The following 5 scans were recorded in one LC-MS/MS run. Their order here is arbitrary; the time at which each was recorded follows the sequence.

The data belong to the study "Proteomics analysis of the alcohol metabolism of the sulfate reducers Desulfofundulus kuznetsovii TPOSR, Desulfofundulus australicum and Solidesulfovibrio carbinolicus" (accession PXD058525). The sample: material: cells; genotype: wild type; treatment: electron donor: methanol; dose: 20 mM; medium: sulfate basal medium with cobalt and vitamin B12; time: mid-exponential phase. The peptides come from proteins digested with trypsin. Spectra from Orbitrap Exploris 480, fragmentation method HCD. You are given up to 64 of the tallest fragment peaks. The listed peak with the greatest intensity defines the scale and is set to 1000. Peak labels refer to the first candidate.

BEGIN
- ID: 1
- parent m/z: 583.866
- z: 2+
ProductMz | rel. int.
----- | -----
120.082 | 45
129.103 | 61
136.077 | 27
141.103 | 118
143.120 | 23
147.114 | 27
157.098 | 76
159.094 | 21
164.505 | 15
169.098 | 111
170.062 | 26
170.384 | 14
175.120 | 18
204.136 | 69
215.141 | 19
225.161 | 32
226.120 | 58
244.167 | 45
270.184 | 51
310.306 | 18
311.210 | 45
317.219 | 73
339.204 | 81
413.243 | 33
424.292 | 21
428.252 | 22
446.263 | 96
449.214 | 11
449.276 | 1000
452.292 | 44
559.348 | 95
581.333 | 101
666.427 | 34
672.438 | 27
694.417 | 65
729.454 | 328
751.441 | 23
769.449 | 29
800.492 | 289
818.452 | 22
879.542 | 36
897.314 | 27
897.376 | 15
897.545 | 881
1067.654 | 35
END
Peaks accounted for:
y1 +K 147.114
y2 +G 204.136
y3 +L 317.219
y4 +E 446.263
y5 +I 559.348
y6 +L 672.438
y7 +G 729.454
y8 +A 800.492
y9 +P 897.545
y9^2 449.276
y11 +GI 1067.654
b2 +VG 157.098
b3 +I 270.184
y4-18 428.252
y9-18 879.542
a2 129.103
PA-28 internal 141.103
PA internal 169.098
PAG internal 226.120
GIPA internal 339.204
GLIE internal 413.243
PAGLI internal 452.292
PAGLIE internal 581.333
Peptide candidates:
1. VGIPAGLIELGK (prob. 0.99)
Recorded at 35.0 min

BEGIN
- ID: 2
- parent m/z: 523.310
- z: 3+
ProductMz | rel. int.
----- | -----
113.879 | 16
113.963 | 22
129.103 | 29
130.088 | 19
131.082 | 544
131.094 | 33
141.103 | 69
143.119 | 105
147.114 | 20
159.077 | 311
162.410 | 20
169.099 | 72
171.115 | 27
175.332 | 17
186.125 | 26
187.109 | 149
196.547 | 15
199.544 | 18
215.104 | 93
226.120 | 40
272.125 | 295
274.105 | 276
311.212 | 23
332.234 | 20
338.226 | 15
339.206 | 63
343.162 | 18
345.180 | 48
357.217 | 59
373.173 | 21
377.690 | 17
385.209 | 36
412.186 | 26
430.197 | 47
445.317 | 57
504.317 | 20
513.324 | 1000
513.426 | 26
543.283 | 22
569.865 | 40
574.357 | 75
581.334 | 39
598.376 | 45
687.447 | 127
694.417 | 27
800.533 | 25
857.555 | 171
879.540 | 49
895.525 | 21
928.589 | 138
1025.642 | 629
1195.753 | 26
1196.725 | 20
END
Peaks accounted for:
y1 +K 147.114
y3 +GK 332.234
y4 +L 445.317
y5 +E 574.357
y6 +I 687.447
y7 +L 800.533
y8 +G 857.555
y9 +A 928.589
y10 +P 1025.642
y10^2 513.324
y11^2 +I 569.865
y12 +G 1195.753
y12^2 598.376
b2 +SA 159.077
b3 +D 274.105
b4 +V 373.173
b5 +G 430.197
b6 +I 543.283
y1-18 129.103
y1-17 130.088
y10-18^2 504.317
b5-18 412.186
a2 131.082
a4 345.180
PA-28 internal 141.103
GI-28 internal 143.119
PA internal 169.099
GI internal 171.115
GK internal 186.125
DV-28 internal 187.109
DV internal 215.104
PAG internal 226.120
DVG internal 272.125
GIPA internal 339.206
ADVG internal 343.162
DVGI internal 385.209
PAGLIE internal 581.334
Peptide candidates:
1. SADVGIPAGLIELGKK (prob. 0.99)
Recorded at 34.6 min

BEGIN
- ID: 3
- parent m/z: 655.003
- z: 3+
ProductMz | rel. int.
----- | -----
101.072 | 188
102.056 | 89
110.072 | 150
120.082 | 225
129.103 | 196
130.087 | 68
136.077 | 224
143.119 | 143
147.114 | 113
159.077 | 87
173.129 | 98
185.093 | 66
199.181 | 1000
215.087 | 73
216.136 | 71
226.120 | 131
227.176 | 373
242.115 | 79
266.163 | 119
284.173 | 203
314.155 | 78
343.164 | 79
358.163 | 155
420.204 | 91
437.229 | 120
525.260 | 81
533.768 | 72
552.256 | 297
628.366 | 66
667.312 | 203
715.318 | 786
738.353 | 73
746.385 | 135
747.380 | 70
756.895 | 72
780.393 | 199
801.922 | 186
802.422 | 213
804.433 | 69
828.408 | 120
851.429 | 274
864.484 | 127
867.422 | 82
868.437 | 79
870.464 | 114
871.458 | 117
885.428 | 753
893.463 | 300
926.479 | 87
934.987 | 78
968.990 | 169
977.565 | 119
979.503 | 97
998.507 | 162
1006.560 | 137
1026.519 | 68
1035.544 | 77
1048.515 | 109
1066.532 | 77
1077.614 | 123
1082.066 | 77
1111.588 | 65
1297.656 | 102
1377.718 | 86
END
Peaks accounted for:
y1 +K 147.114
y2 +H 284.173
y6 746.385
y7 +F 893.463
y8 +I 1006.560
y11 +LEE 1377.718
y13^2 +PQ 801.922
b2 +GT 159.077
b8 828.408
y1-18 129.103
y1-17 130.087
y2-18 266.163
b3-18 242.115
b4-18 343.164
immonium Q 101.072
immonium E 102.056
immonium H 110.072
immonium F 120.082
y13^2 iso1 802.422
Peptide candidates:
1. GTTTPQLEEIFFDVTHK (prob. 0.99)
Recorded at 43.8 min

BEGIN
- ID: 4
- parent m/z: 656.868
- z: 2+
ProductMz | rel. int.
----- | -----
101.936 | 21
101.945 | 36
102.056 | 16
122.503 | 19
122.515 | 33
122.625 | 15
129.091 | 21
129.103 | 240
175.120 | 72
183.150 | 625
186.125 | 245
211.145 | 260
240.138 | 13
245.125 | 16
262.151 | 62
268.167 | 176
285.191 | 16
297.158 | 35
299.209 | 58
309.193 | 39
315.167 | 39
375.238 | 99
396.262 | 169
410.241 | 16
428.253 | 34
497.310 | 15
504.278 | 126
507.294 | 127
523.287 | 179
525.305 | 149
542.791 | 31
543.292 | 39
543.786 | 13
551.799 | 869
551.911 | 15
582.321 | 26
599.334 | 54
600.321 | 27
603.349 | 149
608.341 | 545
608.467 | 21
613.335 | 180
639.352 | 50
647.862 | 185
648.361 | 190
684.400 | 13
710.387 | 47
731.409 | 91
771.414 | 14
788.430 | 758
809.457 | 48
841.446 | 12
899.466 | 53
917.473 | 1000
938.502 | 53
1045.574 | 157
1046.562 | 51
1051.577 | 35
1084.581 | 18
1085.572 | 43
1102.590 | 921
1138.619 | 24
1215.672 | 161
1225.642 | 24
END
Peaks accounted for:
y1 +R 175.120
y2 +S 262.151
y3 +L 375.238
y4 +E 504.278
y5 +V 603.349
y6 +Q 731.409
y7 +G 788.430
y8 +E 917.473
y9 +K 1045.574
y9^2 523.287
y10 +G 1102.590
y10^2 551.799
y11 +L 1215.672
y11^2 608.341
b2 +PL 211.145
b3 +G 268.167
b4 +K 396.262
b5 +E 525.305
b6 +G 582.321
b7 +Q 710.387
b8 +V 809.457
b9 +E 938.502
b10 +L 1051.577
b11 +S 1138.619
y2-17 245.125
y8-18 899.466
y10-18 1084.581
y10-17 1085.572
y10-18^2 542.791
y11-18^2 599.334
b5-18 507.294
a2 183.150
a5 497.310
prec-18^2 647.862
prec-17^2 648.361
GK internal 186.125
GKE-18 internal 297.158
LGK internal 299.209
GKE internal 315.167
LGKE internal 428.253
immonium E 102.056
y10-18^2 iso1 543.292
Peptide candidates:
1. PLGKEGQVELSR (prob. 0.99)
Recorded at 15.0 min

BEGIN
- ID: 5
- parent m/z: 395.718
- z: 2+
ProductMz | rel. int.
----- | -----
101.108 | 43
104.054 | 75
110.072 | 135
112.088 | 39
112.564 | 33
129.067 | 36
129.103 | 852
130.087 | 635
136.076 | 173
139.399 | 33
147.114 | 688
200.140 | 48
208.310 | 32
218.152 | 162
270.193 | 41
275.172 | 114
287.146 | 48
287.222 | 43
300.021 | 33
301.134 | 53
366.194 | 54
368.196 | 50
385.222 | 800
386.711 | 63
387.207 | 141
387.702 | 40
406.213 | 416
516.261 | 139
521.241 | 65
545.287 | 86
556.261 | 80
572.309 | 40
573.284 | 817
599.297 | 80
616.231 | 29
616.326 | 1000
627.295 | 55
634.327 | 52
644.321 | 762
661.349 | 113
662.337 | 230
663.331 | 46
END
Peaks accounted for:
y1 +K 147.114
y2 +A 218.152
y3 +G 275.172
y4 +M 406.213
y5 +D 521.241
y6 +I 634.327
b2 +RI 270.193
b3 +D 385.222
b4 +M 516.261
b5 +G 573.284
b5^2 287.146
b6 +A 644.321
y1-18 129.103
y1-17 130.087
y2-18 200.140
b3-17 368.196
b5-17 556.261
b6-17 627.295
a5 545.287
a6 616.326
prec-18^2 386.711
prec-17^2 387.207
GA internal 129.067
immonium K 101.108
immonium M 104.054
immonium R-17 112.088
Peptide candidates:
1. RIDMGAK (prob. 0.99)
Recorded at 22.3 min